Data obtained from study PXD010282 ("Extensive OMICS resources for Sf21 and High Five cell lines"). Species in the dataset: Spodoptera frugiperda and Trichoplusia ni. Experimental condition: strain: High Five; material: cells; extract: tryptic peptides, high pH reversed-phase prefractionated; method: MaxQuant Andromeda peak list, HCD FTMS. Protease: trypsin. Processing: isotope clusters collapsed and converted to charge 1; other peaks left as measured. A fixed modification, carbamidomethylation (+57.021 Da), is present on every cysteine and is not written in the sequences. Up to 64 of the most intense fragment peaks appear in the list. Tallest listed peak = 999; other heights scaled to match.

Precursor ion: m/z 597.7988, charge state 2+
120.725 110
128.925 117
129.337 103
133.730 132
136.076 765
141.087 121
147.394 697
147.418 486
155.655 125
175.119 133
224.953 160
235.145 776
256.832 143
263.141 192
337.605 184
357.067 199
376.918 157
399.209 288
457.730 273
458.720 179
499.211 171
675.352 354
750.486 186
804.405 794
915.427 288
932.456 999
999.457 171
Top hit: VYQEYISHR, confident, 99%
Chemical formula: C54H79N15O16 | Monoisotopic mass: 1193.5829 Da | Intensity explained: 59% | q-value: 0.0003 | Observed mass: 1193.583 Da | Order not fixed by the main ion series: V1-Y2, Y5-I6, S7-H8
Explained peaks:
932.456: y7
804.405: y6
235.145: a2
136.076: imm. Y
675.352: y5
399.209: y3
915.427: y7-NH3
457.730: y7-H2O++
263.141: b2
175.119: y1